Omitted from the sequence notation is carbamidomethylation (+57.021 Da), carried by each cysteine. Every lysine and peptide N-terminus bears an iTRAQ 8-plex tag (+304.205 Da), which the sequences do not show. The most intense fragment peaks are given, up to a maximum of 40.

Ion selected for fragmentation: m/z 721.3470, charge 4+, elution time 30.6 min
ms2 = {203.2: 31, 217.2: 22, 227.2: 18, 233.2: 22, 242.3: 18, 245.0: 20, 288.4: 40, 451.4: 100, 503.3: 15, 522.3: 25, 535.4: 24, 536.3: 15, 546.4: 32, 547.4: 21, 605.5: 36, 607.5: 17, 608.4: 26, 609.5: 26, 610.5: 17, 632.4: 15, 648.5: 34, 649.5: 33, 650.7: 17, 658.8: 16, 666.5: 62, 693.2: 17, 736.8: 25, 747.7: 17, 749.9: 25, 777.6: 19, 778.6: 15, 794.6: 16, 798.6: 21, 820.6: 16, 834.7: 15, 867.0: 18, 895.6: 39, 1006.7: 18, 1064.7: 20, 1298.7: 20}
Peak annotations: y1 (451.4), y2 (522.3), y3 (609.5), y4-H2O (648.5), y11^2+ (658.8), y4 (666.5), y11-NH3 (1298.7)
Best hit: RDDIEDGDSM[+15.9949]ISSATSDTGSAK, weak; or DDIEDGDSM[+15.9949]ISSATSDTGSAKR, very weak

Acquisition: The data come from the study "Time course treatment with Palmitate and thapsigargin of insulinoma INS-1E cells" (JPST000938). Derived from Rattus rattus. Sample conditions: material: INS-1E insulinoma cells; strain: INS-1E. Proteins were digested with trypsin. The peptide ions were fragmented by CID; the mass spectrometer was LTQ Orbitrap Velos. Fragment tolerance: 0.5 m/z.